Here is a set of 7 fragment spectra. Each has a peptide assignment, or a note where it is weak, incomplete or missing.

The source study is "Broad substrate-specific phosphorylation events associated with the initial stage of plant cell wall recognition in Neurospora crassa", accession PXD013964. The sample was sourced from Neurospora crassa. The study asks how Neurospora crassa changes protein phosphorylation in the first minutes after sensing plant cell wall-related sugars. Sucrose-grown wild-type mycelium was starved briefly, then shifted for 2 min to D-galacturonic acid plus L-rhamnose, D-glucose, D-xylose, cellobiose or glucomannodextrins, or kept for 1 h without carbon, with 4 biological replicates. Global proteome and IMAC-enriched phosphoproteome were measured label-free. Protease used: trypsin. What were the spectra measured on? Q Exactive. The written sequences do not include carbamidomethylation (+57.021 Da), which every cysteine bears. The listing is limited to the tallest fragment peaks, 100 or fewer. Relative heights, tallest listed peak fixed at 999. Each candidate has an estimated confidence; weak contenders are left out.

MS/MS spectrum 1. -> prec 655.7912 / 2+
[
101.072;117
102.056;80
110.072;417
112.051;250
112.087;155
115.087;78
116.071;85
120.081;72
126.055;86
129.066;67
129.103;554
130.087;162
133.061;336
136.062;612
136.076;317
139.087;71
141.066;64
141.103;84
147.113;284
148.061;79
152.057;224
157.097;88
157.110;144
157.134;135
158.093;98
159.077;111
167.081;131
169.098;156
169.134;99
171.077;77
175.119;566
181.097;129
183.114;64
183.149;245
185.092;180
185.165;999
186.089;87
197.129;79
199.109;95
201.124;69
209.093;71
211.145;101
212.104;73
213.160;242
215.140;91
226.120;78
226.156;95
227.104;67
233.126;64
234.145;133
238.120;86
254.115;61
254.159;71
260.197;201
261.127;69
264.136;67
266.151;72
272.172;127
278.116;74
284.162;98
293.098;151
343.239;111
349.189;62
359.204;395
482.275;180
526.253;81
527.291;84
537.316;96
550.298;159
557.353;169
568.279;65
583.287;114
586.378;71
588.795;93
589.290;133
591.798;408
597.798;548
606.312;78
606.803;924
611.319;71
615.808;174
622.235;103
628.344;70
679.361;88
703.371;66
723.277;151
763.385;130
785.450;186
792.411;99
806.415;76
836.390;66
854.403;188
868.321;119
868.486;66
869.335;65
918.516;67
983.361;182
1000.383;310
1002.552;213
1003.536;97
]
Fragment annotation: [(175.12, "y1+"), (359.20, "y3+"), (254.16, "b2+"), (482.28, "b4+"), (611.32, "b5+"), (157.11, "y1-H2O+"), (158.09, "y1-NH3+"), (854.40, "b8-H3PO4+"), (606.80, "precursor-H3PO4++"), (102.06, "immonium E"), (112.09, "immonium R-NH3")]
Rank 1: RPLDESSS[+79.9663]PSR, probability 60% or RPLDES[+79.9663]SSPSR, probability 30% or RPLDESS[+79.9663]SPSR, probability 5%
Protein: KH domain RNA binding protein (NCU09237, Q7SCU3); Species: Neurospora crassa

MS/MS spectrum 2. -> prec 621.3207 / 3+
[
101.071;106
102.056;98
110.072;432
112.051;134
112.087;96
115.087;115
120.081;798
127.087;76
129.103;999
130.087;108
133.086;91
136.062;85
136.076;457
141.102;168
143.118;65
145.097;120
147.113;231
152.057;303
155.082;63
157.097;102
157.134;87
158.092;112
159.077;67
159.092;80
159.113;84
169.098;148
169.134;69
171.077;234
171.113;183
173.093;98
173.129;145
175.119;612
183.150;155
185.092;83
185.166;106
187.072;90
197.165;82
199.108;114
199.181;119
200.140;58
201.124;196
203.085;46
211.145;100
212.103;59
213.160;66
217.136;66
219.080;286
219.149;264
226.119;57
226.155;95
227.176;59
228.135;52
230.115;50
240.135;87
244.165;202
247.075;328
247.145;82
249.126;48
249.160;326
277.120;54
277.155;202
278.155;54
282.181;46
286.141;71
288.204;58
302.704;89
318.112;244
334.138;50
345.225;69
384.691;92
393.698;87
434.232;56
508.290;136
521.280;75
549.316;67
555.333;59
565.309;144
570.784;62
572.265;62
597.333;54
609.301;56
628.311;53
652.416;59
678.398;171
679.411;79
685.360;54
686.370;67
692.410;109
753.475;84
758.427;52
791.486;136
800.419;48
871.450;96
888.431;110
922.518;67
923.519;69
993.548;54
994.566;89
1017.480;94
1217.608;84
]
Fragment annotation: [(175.12, "y1+"), (288.20, "y2+"), (565.31, "y4+"), (888.43, "y7+"), (1017.48, "y8+"), (1217.61, "y10+"), (609.30, "y10++"), (247.15, "b2+"), (158.09, "y1-NH3+"), (219.15, "a2+"), (286.14, "EGV internal"), (334.14, "FEG internal"), (102.06, "immonium E"), (110.07, "immonium H"), (112.09, "immonium R-NH3"), (120.08, "immonium F"), (136.08, "immonium Y")]
Rank 1: VFEGVISIEGHEYNLR, probability 90%
Mods: none; Calculated monoisotopic mass: 1860.9370 Da; Explained intensity: 27%; Protein: 2-isopropylmalate synthase (leu-4, Q7SFM2); Species: Neurospora crassa

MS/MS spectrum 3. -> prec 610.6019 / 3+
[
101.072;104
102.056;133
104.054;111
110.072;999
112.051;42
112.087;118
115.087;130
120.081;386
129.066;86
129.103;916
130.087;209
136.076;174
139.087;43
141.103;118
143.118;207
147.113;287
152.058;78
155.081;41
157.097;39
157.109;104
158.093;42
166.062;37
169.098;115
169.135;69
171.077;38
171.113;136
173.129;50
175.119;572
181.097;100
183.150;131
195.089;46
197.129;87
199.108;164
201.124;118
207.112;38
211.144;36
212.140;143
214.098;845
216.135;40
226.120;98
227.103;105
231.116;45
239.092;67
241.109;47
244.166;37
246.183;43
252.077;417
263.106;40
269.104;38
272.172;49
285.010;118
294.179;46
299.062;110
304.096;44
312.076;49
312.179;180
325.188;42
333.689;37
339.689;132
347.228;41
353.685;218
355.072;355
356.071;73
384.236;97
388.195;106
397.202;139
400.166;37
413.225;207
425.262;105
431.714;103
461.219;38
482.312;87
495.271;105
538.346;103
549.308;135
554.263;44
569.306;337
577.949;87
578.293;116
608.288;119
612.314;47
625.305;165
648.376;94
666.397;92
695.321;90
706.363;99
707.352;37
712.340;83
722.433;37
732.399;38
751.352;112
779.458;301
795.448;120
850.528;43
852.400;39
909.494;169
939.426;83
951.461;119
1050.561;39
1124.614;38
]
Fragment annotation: [(175.12, "y1+"), (413.23, "y3+"), (625.31, "y5+"), (712.34, "y6+"), (569.31, "b5+"), (706.36, "b6+"), (353.69, "b6++"), (397.20, "b7++"), (157.11, "y1-H2O+"), (158.09, "y1-NH3+"), (751.35, "y7-H2O+"), (852.40, "y8-H2O+"), (939.43, "y9-H3PO4+"), (388.20, "b7-H2O++"), (431.71, "b8-H3PO4++"), (554.26, "b11-H3PO4++"), (577.95, "precursor-H3PO4+++"), (110.07, "immonium H"), (112.09, "immonium R-NH3")]
Rank 1: RPLSDHSS[+79.9663]TGSPDHTR, probability 50% or RPLSDHS[+79.9663]STGSPDHTR, probability 30% or RPLSDHSST[+79.9663]GSPDHTR, probability 10% or RPLSDHSSTGS[+79.9663]PDHTR, probability 5%
Protein: EDC4-like protein pdc1 beta-propeller domain-containing protein (NCU05375, V5IPU5); Species: Neurospora crassa

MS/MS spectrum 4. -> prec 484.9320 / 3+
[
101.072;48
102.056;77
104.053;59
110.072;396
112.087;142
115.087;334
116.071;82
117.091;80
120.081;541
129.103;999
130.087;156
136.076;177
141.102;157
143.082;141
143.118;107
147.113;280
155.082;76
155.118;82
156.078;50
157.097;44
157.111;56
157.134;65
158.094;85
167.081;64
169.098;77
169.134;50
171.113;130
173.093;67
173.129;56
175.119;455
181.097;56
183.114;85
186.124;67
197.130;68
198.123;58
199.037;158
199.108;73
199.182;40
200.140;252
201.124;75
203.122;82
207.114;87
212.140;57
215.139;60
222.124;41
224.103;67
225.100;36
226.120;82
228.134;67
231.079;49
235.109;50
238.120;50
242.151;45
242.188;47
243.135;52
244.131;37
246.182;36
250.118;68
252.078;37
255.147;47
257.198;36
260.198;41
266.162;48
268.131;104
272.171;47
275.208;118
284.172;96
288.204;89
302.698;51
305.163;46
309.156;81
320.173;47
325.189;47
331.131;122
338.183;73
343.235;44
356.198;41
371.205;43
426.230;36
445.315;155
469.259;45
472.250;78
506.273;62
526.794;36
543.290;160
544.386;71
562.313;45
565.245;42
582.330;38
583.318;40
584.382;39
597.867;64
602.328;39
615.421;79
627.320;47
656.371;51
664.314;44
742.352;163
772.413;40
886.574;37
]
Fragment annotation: [(147.11, "y1+"), (275.21, "y2+"), (445.32, "y4+"), (544.39, "y5+"), (615.42, "y6+"), (886.57, "y9+"), (143.08, "b2+"), (129.10, "y1-H2O+"), (130.09, "y1-NH3+"), (257.20, "y2-H2O+"), (582.33, "y11-H2O++"), (115.09, "a2+"), (244.13, "a3+"), (102.06, "immonium E")]
Rank 1: AAES[+79.9663]KTGLAVGLKK, probability 80% or AAESKT[+79.9663]GLAVGLKK, probability 15%
Protein: 60S ribosomal protein L36 (NCU03302, Q7SEP1); Species: Neurospora crassa

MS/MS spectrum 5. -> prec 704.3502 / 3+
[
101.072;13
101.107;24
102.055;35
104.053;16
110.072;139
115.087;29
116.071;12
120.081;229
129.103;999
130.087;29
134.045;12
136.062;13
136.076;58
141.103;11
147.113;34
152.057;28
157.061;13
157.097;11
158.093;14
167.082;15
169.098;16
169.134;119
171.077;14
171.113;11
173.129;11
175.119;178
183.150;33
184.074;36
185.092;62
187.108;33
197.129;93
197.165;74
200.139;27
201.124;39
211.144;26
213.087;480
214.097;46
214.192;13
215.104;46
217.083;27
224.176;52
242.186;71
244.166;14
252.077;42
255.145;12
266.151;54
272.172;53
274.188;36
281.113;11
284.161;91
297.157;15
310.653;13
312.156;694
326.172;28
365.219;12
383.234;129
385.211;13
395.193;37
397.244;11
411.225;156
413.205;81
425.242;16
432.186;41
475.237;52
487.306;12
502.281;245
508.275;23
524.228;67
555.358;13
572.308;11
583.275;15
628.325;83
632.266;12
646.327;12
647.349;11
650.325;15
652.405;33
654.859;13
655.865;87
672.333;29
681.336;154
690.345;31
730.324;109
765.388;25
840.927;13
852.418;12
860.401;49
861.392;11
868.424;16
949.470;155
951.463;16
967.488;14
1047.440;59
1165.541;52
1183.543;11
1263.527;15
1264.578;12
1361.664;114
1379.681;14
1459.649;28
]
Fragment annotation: [(175.12, "y1+"), (274.19, "y2+"), (502.28, "y4+"), (432.19, "y7++"), (1047.44, "y9+"), (524.23, "y9++"), (1263.53, "y11+"), (632.27, "y11++"), (1459.65, "y13+"), (730.32, "y13++"), (242.19, "b2+"), (652.41, "b6+"), (158.09, "y1-NH3+"), (628.33, "y6-H3PO4+"), (765.39, "y7-H3PO4+"), (852.42, "y8-H3PO4+"), (949.47, "y9-H3PO4+"), (475.24, "y9-H3PO4++"), (1165.54, "y11-H3PO4+"), (583.28, "y11-H3PO4++"), (1361.66, "y13-H3PO4+"), (681.34, "y13-H3PO4++"), (224.18, "b2-H2O+"), (101.11, "a1+"), (214.19, "a2+"), (266.15, "PVS-H2O internal"), (284.16, "PVS internal"), (312.16, "PDV internal"), (326.17, "LPD internal"), (411.23, "PDVV internal"), (413.21, "PVSE internal"), (425.24, "LPDV internal"), (508.28, "PDVVP internal"), (102.06, "immonium E"), (104.05, "immonium M"), (110.07, "immonium H")]
Rank 1: KLPDVVPVSEPSHGS[+79.9663]PMVR, probability 98%
Mods: phosphorylation on S15; Calculated monoisotopic mass: 2110.0282 Da; Explained intensity: 46%; Protein: Zn(2)-C6 fungal-type domain-containing protein (NCU04663, Q7S3B2); Species: Neurospora crassa

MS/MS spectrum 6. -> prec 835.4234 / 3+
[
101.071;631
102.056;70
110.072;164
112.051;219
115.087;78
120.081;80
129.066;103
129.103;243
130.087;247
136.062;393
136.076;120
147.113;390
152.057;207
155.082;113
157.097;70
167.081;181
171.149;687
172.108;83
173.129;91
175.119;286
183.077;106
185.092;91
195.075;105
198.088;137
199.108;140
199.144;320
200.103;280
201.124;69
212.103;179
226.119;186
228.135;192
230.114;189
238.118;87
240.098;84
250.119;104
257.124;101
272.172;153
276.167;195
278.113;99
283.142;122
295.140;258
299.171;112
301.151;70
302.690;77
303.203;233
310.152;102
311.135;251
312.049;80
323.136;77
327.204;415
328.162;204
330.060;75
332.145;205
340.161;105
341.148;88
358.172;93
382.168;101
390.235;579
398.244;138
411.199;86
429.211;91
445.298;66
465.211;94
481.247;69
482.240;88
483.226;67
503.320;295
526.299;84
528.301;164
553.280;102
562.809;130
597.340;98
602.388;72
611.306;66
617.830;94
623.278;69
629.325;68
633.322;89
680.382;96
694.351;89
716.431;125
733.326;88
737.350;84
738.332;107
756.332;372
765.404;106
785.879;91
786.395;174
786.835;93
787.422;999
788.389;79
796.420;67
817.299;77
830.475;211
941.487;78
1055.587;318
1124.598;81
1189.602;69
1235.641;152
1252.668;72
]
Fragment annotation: [(147.11, "y1+"), (303.20, "y3+"), (390.24, "y4+"), (503.32, "y5+"), (602.39, "y6+"), (716.43, "y7+"), (830.48, "y8+"), (1055.59, "y10+"), (528.30, "y10++"), (199.14, "b2+"), (327.20, "b3+"), (398.24, "b4+"), (526.30, "b5+"), (597.34, "b6+"), (129.10, "y1-H2O+"), (130.09, "y1-NH3+"), (1124.60, "y11-H3PO4+"), (562.81, "y11-H3PO4++"), (1252.67, "y12-H3PO4+"), (171.15, "a2+"), (283.14, "QAT-H2O internal"), (299.17, "VQA internal"), (301.15, "QAT internal"), (328.16, "QAQ internal"), (340.16, "PQN internal"), (358.17, "TQQ internal"), (429.21, "QATQ internal"), (101.07, "immonium Q")]
Rank 1: VVQAQATQQTVQS[+79.9663]PQNNVISGVK, probability 95%
Mods: phosphorylation on S13; Calculated monoisotopic mass: 2503.2432 Da; Explained intensity: 39%; Protein: C3H1-type domain-containing protein (NCU04254, Q7S7T0); Species: Neurospora crassa

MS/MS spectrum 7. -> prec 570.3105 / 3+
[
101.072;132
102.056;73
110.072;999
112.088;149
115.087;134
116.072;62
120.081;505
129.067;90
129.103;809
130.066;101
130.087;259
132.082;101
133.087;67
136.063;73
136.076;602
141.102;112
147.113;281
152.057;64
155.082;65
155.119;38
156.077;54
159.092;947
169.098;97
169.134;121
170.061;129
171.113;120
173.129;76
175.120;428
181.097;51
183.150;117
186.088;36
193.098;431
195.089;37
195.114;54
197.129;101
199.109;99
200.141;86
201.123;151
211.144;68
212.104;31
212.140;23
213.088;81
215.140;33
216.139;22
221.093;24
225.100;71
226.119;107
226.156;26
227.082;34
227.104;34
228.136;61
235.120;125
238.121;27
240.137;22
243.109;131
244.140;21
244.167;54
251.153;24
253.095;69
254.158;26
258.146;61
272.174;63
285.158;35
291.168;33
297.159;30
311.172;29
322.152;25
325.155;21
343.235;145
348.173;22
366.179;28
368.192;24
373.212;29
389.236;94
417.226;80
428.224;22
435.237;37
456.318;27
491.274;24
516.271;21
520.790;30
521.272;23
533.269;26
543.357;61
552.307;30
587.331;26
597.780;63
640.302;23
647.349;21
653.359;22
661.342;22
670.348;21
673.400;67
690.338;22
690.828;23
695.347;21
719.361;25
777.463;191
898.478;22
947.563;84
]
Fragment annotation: [(147.11, "y1+"), (343.24, "y3+"), (456.32, "y4+"), (543.36, "y5+"), (777.46, "y7+"), (389.24, "y7++"), (947.56, "y9+"), (221.09, "b2+"), (129.10, "y1-H2O+"), (130.09, "y1-NH3+"), (193.10, "a2+"), (243.11, "GAN internal"), (285.16, "NLG internal"), (322.15, "PHS internal"), (435.24, "LPHS internal"), (110.07, "immonium H"), (136.08, "immonium Y"), (159.09, "immonium W")]
Rank 1: GYWGANLGLPHSLPVK, probability 90%
Mods: none; Calculated monoisotopic mass: 1707.9097 Da; Explained intensity: 49%; Protein: Small ribosomal subunit protein uS5 (NCU06047, Q7S503); Species: Neurospora crassa